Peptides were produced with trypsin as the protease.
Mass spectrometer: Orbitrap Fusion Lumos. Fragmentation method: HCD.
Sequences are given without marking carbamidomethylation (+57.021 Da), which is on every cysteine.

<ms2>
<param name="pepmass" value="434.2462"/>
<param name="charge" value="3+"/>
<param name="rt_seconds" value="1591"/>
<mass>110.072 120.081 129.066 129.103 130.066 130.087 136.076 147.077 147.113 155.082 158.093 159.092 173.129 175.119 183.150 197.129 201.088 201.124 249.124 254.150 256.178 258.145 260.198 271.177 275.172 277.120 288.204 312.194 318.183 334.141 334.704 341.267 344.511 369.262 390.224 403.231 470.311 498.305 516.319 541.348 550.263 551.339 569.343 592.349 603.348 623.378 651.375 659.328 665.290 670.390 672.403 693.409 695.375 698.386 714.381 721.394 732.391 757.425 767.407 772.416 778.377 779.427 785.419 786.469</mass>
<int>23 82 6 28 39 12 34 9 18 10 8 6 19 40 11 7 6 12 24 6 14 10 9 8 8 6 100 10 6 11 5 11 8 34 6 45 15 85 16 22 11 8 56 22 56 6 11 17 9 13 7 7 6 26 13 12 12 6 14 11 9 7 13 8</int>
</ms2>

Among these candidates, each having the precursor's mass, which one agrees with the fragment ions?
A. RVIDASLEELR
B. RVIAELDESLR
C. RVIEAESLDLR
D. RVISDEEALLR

C = RVIEAESLDLR. How many b and y ions match? 4 for A, 6 for B, 12 for C and 4 for D.

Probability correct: 0.99
Ions assigned:
- 158.093: y1-NH3
- 173.129: int SL-CO
- 175.119: y1
- 201.088: int EA
- 201.124: int SL
- 256.178: b2
- 271.177: y2-NH3
- 288.204: y2
- 341.267: a3
- 369.262: b3
- 403.231: y3
- 470.311: a4
- 498.305: b4
- 516.319: y4
- 541.348: a5
- 569.343: b5
- 603.348: y5
- 670.390: a6
- 698.386: b6
- 714.381: y6-H2O
- 732.391: y6
- 757.425: a7
- 767.407: b7-H2O
- 785.419: b7